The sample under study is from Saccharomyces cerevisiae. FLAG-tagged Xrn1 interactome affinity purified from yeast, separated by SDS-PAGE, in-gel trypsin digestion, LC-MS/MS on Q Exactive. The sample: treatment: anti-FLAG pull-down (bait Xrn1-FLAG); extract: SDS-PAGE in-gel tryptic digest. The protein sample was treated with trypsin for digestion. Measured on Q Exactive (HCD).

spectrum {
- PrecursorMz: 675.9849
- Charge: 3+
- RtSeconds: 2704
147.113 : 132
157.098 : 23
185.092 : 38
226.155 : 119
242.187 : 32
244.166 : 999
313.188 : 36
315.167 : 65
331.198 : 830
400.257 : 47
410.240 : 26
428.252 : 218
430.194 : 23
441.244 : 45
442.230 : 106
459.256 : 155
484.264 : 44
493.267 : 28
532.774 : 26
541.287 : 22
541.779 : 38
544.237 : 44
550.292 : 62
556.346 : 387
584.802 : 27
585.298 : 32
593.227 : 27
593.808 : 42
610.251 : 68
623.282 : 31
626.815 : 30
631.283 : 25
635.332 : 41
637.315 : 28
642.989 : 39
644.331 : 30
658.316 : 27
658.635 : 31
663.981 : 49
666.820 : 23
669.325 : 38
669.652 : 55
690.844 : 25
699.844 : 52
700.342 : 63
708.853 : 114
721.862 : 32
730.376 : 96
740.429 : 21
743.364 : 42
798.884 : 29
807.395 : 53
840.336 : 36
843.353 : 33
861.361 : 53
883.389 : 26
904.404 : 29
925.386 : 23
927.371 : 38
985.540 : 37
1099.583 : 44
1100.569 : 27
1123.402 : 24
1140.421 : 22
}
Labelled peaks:
m/z 244.166: y2
m/z 331.198: y3
m/z 556.346: b5
m/z 428.252: b4
m/z 459.256: y4
m/z 147.113: y1
m/z 226.155: y2-H2O
m/z 708.853: b14++
m/z 442.230: y4-NH3
m/z 610.251: y5
m/z 315.167: b3
m/z 700.342: b14-NH3++
m/z 550.292: b11++
m/z 699.844: b14-H2O++
m/z 400.257: a4
m/z 441.244: y4-H2O
m/z 544.237: int. PSSGTN
m/z 484.264: b10-H2O++
m/z 1099.583: b11
m/z 593.808: b12++
m/z 635.332: b13-H2O++
m/z 927.371: y8
m/z 541.779: b11-NH3++
m/z 185.092: int. PS
m/z 985.540: b10
m/z 313.188: y3-H2O
m/z 840.336: y7
m/z 242.187: int. IK
m/z 585.298: b12-NH3++
m/z 644.331: b13++
m/z 493.267: b10++
m/z 593.227: y5-NH3
m/z 584.802: b12-H2O++
m/z 883.389: b17-NH3++
m/z 410.240: b4-H2O
m/z 157.098: y3-H2O++
m/z 430.194: int. PSSGT
m/z 541.287: b11-H2O++
m/z 740.429: b7
Likeliest peptide: KGEIKPSSGTNSTEC(triox)QSPK
Confidence: fairly confident
PTMs: trioxidation on C15
Elemental formula: C80H136N24O35S
Theoretical neutral mass: 2024.9321 Da
Bond coverage: 13 of 18
Source protein: 5'-3' exoribonuclease 1 (XRN1, P22147)
Taxon: Saccharomyces cerevisiae
Order taken from the database: K1-E3, P6-S7, S8-T10